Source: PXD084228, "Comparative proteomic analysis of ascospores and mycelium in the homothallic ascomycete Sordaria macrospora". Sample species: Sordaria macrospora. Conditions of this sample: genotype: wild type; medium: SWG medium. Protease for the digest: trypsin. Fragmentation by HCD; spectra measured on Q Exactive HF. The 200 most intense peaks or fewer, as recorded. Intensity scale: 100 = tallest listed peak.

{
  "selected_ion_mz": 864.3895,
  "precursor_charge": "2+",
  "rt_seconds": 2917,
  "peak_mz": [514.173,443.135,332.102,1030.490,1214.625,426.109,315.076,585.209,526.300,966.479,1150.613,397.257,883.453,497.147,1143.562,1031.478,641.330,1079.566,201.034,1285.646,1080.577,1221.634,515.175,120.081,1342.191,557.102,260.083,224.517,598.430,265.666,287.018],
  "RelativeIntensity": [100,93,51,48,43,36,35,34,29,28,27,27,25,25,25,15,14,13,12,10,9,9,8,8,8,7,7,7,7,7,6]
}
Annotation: 397.257: y3+, 526.300: y4+, 641.330: y5+, 883.453: y7+, 1030.490: y8+, 1285.646: y11+, 201.034: b2+, 315.076: b3+, 443.135: b4+, 514.173: b5+, 585.209: b6+, 1150.613: y10-CH4SO+, 426.109: b4-NH3+, 497.147: b5-NH3+, 515.175: b5+ iso1
Plausible peptides:
1. C(pyrocam)GNQAAIM(ox)EIDEHLK	medium